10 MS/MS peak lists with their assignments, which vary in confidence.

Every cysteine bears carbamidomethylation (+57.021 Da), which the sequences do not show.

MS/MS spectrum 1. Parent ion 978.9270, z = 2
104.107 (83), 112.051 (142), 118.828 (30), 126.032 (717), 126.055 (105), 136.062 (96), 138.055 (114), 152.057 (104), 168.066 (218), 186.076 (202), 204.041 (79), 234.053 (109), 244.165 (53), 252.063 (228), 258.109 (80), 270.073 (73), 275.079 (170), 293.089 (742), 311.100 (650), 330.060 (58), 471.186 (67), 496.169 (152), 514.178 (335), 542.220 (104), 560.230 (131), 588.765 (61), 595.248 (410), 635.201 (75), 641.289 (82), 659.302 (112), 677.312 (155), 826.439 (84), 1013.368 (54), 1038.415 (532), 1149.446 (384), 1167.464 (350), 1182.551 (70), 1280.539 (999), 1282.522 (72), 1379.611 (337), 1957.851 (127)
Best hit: TSSSGSAVIEGQEEPSS[+79.9663]PK
Conf.: likely, 65%
Other candidates: TSSSGSAVIEGQEEPS[+79.9663]SPK (long shot, 25%)
The doubt is over which residue is modified.
Peak annotations (top candidate): 244.165 -> y2+, 595.248 -> y5+, 1038.415 -> y9+, 1167.464 -> y10+, 1280.539 -> y11+, 1379.611 -> y12+, 677.312 -> b8+, 1149.446 -> y10-H2O+, 1182.551 -> y11-H3PO4+, 258.109 -> b3-H2O+, 560.230 -> b7-H2O+, 659.302 -> b8-H2O+

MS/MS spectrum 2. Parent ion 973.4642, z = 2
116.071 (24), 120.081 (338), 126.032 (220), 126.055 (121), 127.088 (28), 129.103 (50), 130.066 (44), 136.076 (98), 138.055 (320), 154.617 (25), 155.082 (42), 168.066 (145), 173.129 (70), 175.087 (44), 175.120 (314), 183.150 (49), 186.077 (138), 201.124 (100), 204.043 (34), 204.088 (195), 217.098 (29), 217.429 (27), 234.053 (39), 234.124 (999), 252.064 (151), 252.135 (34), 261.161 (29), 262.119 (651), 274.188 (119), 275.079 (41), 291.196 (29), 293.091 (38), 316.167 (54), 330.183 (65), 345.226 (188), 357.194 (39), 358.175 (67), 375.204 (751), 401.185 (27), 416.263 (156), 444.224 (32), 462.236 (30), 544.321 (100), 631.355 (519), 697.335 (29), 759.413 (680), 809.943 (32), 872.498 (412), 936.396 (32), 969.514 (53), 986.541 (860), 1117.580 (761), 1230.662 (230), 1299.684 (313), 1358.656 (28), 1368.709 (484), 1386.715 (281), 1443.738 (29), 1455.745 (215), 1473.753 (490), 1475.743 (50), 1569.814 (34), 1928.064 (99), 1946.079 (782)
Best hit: NFLSSS[+79.9663]LMNLQSQAAVR
Conf.: very likely, 90%
Other candidates: NFLSS[+79.9663]SLMNLQSQAAVR (long shot, 10%)
The doubt is over which residue is modified.
Peak annotations (top candidate): 175.120 -> y1+, 274.188 -> y2+, 345.226 -> y3+, 416.263 -> y4+, 544.321 -> y5+, 631.355 -> y6+, 759.413 -> y7+, 872.498 -> y8+, 986.541 -> y9+, 1117.580 -> y10+, 1230.662 -> y11+, 262.119 -> b2+, 375.204 -> b3+, 462.236 -> b4+, 969.514 -> y9-NH3+, 1299.684 -> y12-H3PO4+, 1386.715 -> y13-H3PO4+, 1473.753 -> y14-H3PO4+, 357.194 -> b3-H2O+, 358.175 -> b3-NH3+, 444.224 -> b4-H2O+, 234.124 -> a2+, 173.129 -> internal LS-CO, 201.124 -> internal LS, 261.161 -> internal FL, 120.081 -> imm. F

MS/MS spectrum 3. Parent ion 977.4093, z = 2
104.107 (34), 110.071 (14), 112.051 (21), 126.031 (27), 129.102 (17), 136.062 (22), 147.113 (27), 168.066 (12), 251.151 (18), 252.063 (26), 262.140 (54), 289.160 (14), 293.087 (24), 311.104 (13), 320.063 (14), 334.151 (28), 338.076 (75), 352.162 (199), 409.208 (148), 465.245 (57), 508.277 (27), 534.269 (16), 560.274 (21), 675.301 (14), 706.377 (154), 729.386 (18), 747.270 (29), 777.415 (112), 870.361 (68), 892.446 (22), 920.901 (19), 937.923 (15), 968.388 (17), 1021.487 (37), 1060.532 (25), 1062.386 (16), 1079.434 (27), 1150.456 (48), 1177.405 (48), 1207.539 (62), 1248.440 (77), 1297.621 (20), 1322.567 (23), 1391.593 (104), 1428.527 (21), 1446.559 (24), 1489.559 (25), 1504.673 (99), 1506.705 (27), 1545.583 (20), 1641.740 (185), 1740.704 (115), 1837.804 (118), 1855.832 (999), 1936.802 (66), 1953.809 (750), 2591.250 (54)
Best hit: DVHLS[+79.9663]DGEEDAPTVFDK
Conf.: near certain, 99%
Peak annotations: 147.113 -> y1+, 262.140 -> y2+, 409.208 -> y3+, 508.277 -> y4+, 706.377 -> y6+, 777.415 -> y7+, 892.446 -> y8+, 1021.487 -> y9+, 1207.539 -> y11+, 1322.567 -> y12+, 1489.559 -> y13+, 870.361 -> y15++, 352.162 -> b3+, 465.245 -> b4+, 747.270 -> b6+, 1062.386 -> b9+, 1177.405 -> b10+, 1248.440 -> b11+, 129.102 -> y1-H2O+, 1391.593 -> y13-H3PO4+, 1504.673 -> y14-H3PO4+, 1641.740 -> y15-H3PO4+, 334.151 -> b3-H2O+, 534.269 -> b5-H3PO4+, 1079.434 -> b10-H3PO4+, 1150.456 -> b11-H3PO4+, 1428.527 -> b13-H2O+, 1953.809 -> parent+, 251.151 -> internal HL, 560.274 -> internal PTVFD, 110.071 -> imm. H

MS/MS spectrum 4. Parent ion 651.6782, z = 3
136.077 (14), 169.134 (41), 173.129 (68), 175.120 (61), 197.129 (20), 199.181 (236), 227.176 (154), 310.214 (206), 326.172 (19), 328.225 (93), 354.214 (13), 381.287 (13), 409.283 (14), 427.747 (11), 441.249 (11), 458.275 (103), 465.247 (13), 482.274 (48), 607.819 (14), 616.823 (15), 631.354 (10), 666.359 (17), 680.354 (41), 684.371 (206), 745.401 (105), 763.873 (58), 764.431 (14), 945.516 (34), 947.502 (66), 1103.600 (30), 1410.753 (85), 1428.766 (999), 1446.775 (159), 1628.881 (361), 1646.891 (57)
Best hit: IITVPVERPPS[+79.9663]PESPVR
Conf.: near certain, 99%
Peak annotations: 175.120 -> y1+, 458.275 -> y4+, 684.371 -> y6+, 763.873 -> y13++, 227.176 -> b2+, 328.225 -> b3+, 354.214 -> y3-NH3+, 441.249 -> y4-NH3+, 666.359 -> y6-H2O+, 947.502 -> y9-H3PO4+, 1103.600 -> y10-H3PO4+, 616.823 -> y11-H3PO4++, 1428.766 -> y13-H3PO4+, 1628.881 -> y15-H3PO4+, 310.214 -> b3-H2O+, 409.283 -> b4-H2O+, 199.181 -> a2+, 169.134 -> internal VP-CO, 197.129 -> internal VP, 326.172 -> internal PVE, 482.274 -> internal PVER

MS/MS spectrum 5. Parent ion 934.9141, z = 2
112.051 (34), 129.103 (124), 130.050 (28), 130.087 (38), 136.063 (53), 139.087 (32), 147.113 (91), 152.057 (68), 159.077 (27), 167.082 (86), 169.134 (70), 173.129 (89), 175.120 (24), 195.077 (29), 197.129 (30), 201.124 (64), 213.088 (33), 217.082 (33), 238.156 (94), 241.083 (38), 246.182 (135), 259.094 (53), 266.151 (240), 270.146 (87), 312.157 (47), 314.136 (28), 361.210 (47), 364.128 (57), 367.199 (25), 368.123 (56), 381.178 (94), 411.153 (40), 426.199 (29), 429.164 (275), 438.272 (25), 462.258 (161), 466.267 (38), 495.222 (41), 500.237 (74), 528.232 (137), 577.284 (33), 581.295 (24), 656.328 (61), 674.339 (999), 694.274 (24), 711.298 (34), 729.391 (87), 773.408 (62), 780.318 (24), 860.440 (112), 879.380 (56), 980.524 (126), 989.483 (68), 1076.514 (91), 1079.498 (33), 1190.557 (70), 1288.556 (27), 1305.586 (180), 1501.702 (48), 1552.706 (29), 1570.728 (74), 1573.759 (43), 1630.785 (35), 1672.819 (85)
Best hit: TVS[+79.9663]PVDNSESVPDTDVK
Conf.: near certain, 99%
Peak annotations: 147.113 -> y1+, 246.182 -> y2+, 361.210 -> y3+, 462.258 -> y4+, 577.284 -> y5+, 674.339 -> y6+, 773.408 -> y7+, 860.440 -> y8+, 989.483 -> y9+, 1076.514 -> y10+, 1190.557 -> y11+, 1305.586 -> y12+, 1501.702 -> y14+, 201.124 -> b2+, 368.123 -> b3+, 129.103 -> y1-H2O+, 130.087 -> y1-NH3+, 656.328 -> y6-H2O+, 1288.556 -> y12-NH3+, 1570.728 -> y15-H3PO4+, 270.146 -> b3-H3PO4+, 367.199 -> b4-H3PO4+, 466.267 -> b5-H3PO4+, 581.295 -> b6-H3PO4+, 173.129 -> a2+, 169.134 -> internal PV-CO, 197.129 -> internal PV, 213.088 -> internal PD, 217.082 -> internal SE, 312.157 -> internal PVD, 314.136 -> internal PDT, 364.128 -> internal VS[+79.9663]P, 426.199 -> internal PVDN, 429.164 -> internal PDTD, 528.232 -> internal PDTDV

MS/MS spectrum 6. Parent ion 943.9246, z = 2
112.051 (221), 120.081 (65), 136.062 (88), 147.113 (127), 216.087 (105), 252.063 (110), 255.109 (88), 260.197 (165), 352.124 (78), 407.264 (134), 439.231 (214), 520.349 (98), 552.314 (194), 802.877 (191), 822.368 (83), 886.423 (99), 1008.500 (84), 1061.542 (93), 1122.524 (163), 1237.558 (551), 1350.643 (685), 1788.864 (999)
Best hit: AIS[+79.9663]GQLDNDDEELFLK
Conf.: near certain, 99%
Peak annotations: 147.113 -> y1+, 260.197 -> y2+, 407.264 -> y3+, 520.349 -> y4+, 1122.524 -> y9+, 1237.558 -> y10+, 1350.643 -> y11+, 352.124 -> b3+, 802.877 -> y14-H3PO4++, 439.231 -> b5-H3PO4+, 552.314 -> b6-H3PO4+, 120.081 -> imm. F

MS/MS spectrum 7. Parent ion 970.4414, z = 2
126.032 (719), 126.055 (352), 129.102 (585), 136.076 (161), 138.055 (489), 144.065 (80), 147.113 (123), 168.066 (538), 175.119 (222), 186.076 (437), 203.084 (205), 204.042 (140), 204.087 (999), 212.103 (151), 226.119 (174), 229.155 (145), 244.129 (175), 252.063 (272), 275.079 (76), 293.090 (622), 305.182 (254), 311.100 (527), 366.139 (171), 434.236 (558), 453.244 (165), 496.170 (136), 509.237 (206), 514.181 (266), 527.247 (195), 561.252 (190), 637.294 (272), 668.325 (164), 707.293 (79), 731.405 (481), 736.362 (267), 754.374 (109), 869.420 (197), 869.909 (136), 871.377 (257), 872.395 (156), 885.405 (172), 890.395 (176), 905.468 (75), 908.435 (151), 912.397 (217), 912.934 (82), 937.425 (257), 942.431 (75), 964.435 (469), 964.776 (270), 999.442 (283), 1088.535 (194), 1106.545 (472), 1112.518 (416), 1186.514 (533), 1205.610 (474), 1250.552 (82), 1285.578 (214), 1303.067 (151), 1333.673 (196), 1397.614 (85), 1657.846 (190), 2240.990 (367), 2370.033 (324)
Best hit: DS[+79.9663]PNLQVSNSSPTVTASR
Conf.: likely, 75%
Other candidates: DSPNLQVSNSS[+79.9663]PTVTASR (long shot, 10%); DSPNLQVS[+79.9663]NSSPTVTASR (long shot, 10%)
The doubt is over which residue is modified.
Peak annotations (top candidate): 175.119 -> y1+, 434.236 -> y4+, 731.405 -> y7+, 905.468 -> y9+, 1106.545 -> y11+, 1205.610 -> y12+, 1333.673 -> y13+, 1657.846 -> y16+, 912.934 -> y17++, 1088.535 -> y11-H2O+, 509.237 -> b5-H3PO4+, 637.294 -> b6-H3PO4+, 736.362 -> b7-H3PO4+, 453.244 -> internal PNLQ

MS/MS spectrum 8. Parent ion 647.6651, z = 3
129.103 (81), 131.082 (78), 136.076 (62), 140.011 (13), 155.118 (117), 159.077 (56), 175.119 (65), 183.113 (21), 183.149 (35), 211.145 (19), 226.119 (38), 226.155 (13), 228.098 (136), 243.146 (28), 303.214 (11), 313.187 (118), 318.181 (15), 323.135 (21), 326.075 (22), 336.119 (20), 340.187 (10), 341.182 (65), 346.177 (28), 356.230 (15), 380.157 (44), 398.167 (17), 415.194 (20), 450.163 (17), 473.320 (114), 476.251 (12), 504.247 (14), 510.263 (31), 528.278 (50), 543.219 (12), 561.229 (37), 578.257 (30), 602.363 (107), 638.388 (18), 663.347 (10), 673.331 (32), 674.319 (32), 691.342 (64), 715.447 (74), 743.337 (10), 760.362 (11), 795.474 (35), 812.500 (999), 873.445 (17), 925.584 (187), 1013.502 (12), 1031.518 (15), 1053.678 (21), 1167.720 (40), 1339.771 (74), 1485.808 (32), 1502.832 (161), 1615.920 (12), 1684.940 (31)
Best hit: SAS[+79.9663]IYGDNKLPLEGLKR
Conf.: very likely, 90%
Other candidates: S[+79.9663]ASIYGDNKLPLEGLKR (long shot, 5%)
The doubt is over which residue is modified.
Peak annotations (top candidate): 175.119 -> y1+, 303.214 -> y2+, 473.320 -> y4+, 602.363 -> y5+, 715.447 -> y6+, 812.500 -> y7+, 925.584 -> y8+, 1053.678 -> y9+, 1167.720 -> y10+, 1339.771 -> y12+, 1502.832 -> y13+, 1615.920 -> y14+, 159.077 -> b2+, 326.075 -> b3+, 795.474 -> y7-NH3+, 1485.808 -> y13-NH3+, 1684.940 -> y15-H3PO4+, 228.098 -> b3-H3PO4+, 341.182 -> b4-H3PO4+, 504.247 -> b5-H3PO4+, 1031.518 -> b10-H3PO4+, 131.082 -> a2+, 183.149 -> internal LP-CO, 211.145 -> internal LP, 243.146 -> internal NK, 336.119 -> internal YGD, 340.187 -> internal PLE, 356.230 -> internal NKL, 415.194 -> internal GDNK, 450.163 -> internal YGDN, 638.388 -> internal PLEGLK, 136.076 -> imm. Y

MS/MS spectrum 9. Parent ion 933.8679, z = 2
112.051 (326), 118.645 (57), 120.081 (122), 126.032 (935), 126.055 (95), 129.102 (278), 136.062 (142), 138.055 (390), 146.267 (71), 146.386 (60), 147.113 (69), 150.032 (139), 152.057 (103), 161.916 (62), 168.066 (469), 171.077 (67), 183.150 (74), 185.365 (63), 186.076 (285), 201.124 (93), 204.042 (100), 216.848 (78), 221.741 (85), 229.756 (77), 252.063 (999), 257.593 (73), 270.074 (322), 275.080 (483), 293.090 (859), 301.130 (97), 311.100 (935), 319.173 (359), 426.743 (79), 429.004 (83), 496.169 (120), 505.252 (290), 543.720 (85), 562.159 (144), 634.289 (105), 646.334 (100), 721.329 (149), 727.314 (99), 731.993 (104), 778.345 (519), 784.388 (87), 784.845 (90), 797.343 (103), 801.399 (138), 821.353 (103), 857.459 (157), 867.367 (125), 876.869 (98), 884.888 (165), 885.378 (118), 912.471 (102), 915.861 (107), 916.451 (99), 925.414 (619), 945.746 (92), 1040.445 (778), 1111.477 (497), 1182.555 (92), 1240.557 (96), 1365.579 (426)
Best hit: AGSTSGS[+79.9663]QADFGSEWSGR
Conf.: likely, 80%
Other candidates: AGSTS[+79.9663]GSQADFGSEWSGR (long shot, 10%); AGST[+79.9663]SGSQADFGSEWSGR (long shot, 5%)
The doubt is over which residue is modified.
Peak annotations (top candidate): 319.173 -> y3+, 505.252 -> y4+, 634.289 -> y5+, 721.329 -> y6+, 778.345 -> y7+, 925.414 -> y8+, 1040.445 -> y9+, 1111.477 -> y10+, 1365.579 -> y13-H3PO4+, 884.888 -> parent-H3PO4++, 120.081 -> imm. F, 885.378 -> parent-H3PO4++ M+1

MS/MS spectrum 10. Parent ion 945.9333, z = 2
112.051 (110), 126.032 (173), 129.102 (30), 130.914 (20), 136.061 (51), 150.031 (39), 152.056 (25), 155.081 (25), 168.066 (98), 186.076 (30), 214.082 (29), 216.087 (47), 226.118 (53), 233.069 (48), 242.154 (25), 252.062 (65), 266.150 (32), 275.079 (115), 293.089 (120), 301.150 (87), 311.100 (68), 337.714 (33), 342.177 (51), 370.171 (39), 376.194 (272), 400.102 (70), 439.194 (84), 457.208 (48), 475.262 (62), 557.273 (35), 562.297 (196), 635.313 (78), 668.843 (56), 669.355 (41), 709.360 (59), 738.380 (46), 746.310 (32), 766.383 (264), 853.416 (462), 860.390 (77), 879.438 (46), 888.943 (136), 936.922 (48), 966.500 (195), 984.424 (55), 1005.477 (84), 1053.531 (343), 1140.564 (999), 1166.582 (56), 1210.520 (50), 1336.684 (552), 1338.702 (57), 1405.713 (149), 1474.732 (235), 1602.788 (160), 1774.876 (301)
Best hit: ATAGSS[+79.9663]PVSSLSGFSVGSGR
Conf.: very likely, 95%
Other candidates: ATAGS[+79.9663]SPVSSLSGFSVGSGR (long shot, 5%)
The doubt is over which residue is modified.
Peak annotations (top candidate): 376.194 -> y4+, 475.262 -> y5+, 562.297 -> y6+, 709.360 -> y7+, 766.383 -> y8+, 853.416 -> y9+, 966.500 -> y10+, 1053.531 -> y11+, 1140.564 -> y12+, 1336.684 -> y14+, 668.843 -> y14++, 301.150 -> b4+, 1405.713 -> y15-H3PO4+, 155.081 -> b2-H2O+, 226.118 -> b3-H2O+, 370.171 -> b5-H2O+, 457.208 -> b6-H3PO4+, 936.922 -> parent-H2O++, 669.355 -> y14++ M+1

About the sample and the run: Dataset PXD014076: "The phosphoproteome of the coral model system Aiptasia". The sample comes from Exaiptasia diaphana. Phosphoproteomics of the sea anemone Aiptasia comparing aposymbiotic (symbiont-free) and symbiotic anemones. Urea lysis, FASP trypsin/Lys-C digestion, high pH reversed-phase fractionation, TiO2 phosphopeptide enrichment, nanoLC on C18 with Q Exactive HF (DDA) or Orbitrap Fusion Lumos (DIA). Digestion: trypsin. Fragments with a clear isotope pattern were recalculated as singly charged ions.